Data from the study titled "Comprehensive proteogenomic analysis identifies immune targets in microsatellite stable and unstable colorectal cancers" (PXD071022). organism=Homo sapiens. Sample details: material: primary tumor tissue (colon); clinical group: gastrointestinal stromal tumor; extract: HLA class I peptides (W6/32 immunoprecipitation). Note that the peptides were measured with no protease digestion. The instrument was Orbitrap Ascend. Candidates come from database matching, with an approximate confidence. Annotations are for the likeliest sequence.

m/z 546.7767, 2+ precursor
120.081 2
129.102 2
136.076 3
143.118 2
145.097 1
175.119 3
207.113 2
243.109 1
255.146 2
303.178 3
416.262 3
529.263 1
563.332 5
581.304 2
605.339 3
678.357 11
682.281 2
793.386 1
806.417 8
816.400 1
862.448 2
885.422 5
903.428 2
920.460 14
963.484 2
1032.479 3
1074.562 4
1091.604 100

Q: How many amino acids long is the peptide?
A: 9 residues in total.

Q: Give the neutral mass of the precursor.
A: 1091.539 Da, where the mass equals 2 times (m/z − 1.00728).

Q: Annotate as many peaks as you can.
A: 175.119 = y1, 303.178 = y2, 416.262 = y3, 563.332 = y4, 678.357 = y5, 806.417 = y6, 920.460 = y7, 903.428 = y7-NH3, 145.097 = a2, 120.081 = F immonium

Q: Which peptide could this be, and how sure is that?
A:
- ATNQDFIQR	secure